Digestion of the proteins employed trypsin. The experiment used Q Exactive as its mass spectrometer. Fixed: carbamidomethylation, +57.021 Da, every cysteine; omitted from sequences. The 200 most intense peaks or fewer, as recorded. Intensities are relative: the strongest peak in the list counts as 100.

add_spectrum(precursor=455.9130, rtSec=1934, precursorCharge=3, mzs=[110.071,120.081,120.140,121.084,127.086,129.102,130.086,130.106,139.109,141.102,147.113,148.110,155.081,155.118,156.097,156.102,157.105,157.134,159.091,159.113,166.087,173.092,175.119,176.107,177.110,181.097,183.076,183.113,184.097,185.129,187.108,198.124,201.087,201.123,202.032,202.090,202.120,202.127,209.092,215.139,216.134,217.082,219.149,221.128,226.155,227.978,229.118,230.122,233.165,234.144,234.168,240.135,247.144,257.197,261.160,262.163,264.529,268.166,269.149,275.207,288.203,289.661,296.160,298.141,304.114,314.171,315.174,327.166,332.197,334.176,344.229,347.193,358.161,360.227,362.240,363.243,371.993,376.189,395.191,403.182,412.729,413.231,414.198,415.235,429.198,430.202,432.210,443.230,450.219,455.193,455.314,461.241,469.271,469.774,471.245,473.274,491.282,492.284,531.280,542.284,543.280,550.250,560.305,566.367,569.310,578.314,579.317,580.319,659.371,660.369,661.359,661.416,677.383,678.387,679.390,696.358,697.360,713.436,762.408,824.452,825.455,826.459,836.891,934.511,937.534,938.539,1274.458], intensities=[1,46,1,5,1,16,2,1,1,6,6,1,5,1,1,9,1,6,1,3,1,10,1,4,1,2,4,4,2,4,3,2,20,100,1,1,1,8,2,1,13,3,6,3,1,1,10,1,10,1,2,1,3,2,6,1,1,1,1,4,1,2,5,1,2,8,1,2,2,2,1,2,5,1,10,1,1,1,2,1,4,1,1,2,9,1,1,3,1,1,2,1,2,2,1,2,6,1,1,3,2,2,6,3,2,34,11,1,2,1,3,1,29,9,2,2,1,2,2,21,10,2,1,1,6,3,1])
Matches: {"DIEALFVSESKK": "99%"}
PTMs: none
Elemental formula: C61H100N14O21
Calculated mass: 1364.7187 Da
Mass error: -1.2 ppm
Matched intensity: 82%
Bond coverage: 10 of 11
Measured neutral mass: 1364.717 Da
Order taken from the database: D1-I2
Ions assigned: y_1 = 147.113; y_2 = 275.207; y_3 = 362.240; y_4 = 491.282; y_5 = 578.314; y_5++ = 289.661; y_6 = 677.383; y_7 = 824.452; y_7++ = 412.729; y_8 = 937.534; y_8++ = 469.271; y_10++ = 569.310; b_2 = 229.118; b_3 = 358.161; b_4 = 429.198; b_5 = 542.284; y_1-H2O = 129.102; y_1-NH3 = 130.086; y_2-H2O = 257.197; y_3-H2O = 344.229; y_4-H2O = 473.274; y_5-H2O = 560.305; y_6-H2O = 659.371; a_2 = 201.123; int(AL-CO) = 157.134; int(VS-CO) = 159.113; int(EA-CO) = 173.092; int(EA-H2O) = 183.076; int(AL) = 185.129; int(VS) = 187.108; int(SK-H2O) = 198.124; int(EA) = 201.087; int(SK) = 216.134; int(SE) = 217.082; int(FV-CO) = 219.149; int(LF-CO) = 233.165; int(FV) = 247.144; int(LF) = 261.160; int(IEA-H2O) = 296.160; int(SES) = 304.114; int(IEA) = 314.171; int(ALF) = 332.197; int(FVS) = 334.176; int(LFV) = 360.227; int(VSES) = 403.182; int(SESK) = 432.210; int(EALF) = 461.241; imm(F) = 120.081; imm(F) isotope = 121.084; y_1-H2O isotope = 130.106; int(EA) isotope = 202.090; b_2 isotope = 230.122; int(LF-CO) isotope = 234.168; int(LF) isotope = 262.163; int(IEA) isotope = 315.174; y_3 isotope = 363.243; y_7++ isotope = 413.231; b_4 isotope = 430.202; y_8++ isotope = 469.774; y_4 isotope = 492.284; y_5 isotope = 579.317; y_5 2nd isotope = 580.319; y_6-H2O isotope = 660.369; y_6 isotope = 678.387; y_6 2nd isotope = 679.390; y_7 isotope = 825.455; y_7 2nd isotope = 826.459; y_8 isotope = 938.539